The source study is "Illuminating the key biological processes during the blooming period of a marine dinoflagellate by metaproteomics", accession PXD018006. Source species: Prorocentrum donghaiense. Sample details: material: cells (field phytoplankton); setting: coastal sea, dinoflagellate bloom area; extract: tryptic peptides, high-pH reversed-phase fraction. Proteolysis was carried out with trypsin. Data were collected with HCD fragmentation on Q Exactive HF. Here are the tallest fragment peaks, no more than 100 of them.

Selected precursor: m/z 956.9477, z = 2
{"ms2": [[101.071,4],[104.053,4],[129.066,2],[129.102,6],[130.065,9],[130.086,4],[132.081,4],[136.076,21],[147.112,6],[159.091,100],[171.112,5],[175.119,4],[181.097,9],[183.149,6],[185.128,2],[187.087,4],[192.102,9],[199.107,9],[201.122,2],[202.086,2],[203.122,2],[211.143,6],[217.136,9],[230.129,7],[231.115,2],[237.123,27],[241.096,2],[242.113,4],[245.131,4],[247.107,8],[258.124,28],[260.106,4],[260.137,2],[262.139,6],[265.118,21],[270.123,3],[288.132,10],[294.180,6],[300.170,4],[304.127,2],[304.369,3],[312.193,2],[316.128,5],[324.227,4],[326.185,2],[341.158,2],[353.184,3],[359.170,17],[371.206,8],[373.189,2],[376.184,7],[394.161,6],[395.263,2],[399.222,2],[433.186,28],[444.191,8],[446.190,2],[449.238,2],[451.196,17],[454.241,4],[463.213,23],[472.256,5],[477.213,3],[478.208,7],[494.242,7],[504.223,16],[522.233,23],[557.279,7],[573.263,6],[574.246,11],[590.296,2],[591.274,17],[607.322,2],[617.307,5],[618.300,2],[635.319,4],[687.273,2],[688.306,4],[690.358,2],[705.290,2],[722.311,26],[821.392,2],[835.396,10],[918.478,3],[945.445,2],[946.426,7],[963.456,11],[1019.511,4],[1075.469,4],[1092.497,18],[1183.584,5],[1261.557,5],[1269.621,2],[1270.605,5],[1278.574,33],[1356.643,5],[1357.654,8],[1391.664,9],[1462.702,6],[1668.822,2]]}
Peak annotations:
y1 147.112
y2 262.139
y3 376.184
y4 463.213
y5 591.274
y6 722.311
y7 835.396
y8 963.456
y9 1092.497
y10 1278.574
y11 1391.664
y12 1462.702
b2 265.118
b3 451.196
b4 522.233
b5 635.319
b6 821.392
y1-H2O 129.102
y1-NH3 130.086
y4-NH3 446.190
y5-H2O 573.263
y5-NH3 574.246
y6-NH3 705.290
y8-H2O 945.445
y8-NH3 946.426
y9-NH3 1075.469
y10-NH3 1261.557
b2-H2O 247.107
b3-H2O 433.186
b4-H2O 504.223
b5-H2O 617.307
a2 237.123
a4 494.242
a5 607.322
AI internal 185.128
IM-CO internal 217.136
WA-CO internal 230.129
IM internal 245.131
WA internal 258.124
MQ internal 260.106
TW-CO internal 260.137
TW-H2O internal 270.123
TW internal 288.132
IW internal 300.170
WE internal 316.128
TWA-H2O internal 341.158
TWA internal 359.170
WAI internal 371.206
QIM internal 373.189
TWAI internal 472.256
imm. Q 101.071
imm. M 104.053
imm. Y 136.076
imm. W 159.091
Interpretation: YTWAIWEQIMQSNDK, 99%
Precursor mass error: -0.9 ppm | Intensity explained: 77% | Bonds covered: 13 of 14 | From protein: Eukaryotic translation initiation factor 4E (PCOR1329_LOCUS41803, A0ABN9TS45) | Order not fixed by the main ion series: Y1-T2